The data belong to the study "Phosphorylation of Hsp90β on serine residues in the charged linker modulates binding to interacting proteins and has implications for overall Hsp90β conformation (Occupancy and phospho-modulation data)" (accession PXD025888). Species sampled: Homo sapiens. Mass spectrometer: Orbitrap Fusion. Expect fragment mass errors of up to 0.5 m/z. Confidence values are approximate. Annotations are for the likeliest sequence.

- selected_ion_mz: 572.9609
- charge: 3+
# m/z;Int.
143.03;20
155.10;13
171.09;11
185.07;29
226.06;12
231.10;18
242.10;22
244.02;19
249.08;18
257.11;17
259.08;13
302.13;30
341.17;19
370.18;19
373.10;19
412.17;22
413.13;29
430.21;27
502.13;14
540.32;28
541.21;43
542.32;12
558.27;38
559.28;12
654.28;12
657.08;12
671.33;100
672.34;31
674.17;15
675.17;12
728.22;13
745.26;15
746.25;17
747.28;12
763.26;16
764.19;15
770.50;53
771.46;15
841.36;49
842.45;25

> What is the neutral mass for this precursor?
(m/z − 1.00728) × 3 = 1715.861 Da.

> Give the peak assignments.
y1+ 155.10
a2+ 249.08
b2-H2O+ 259.08
y2+ 302.13
b3-H2O+ or b7-H2O++ 373.10
y3-H2O+ 412.17
y3+ 430.21
b4-H2O+ 502.13
y4+ 558.27
y4+ isotope 559.28
y5+ 671.33
y5+ isotope 672.34
b6-H2O+ 674.17
b7-H2O+ 745.26
b7+ 763.26
y6+ 770.50
y6+ isotope 771.46
y7+ 841.36
y7+ isotope 842.45

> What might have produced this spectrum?
EFNEDGALAVLQQFK(+8.01)
Probability: 99%

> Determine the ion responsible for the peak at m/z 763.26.
mz=763.26; ion=b7+; description=the first 7 residues (EFNEDGA), charge 1+

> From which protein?
Heterogeneous nuclear ribonucleoprotein Q (SYNCRIP, O60506), residues 67 to 81.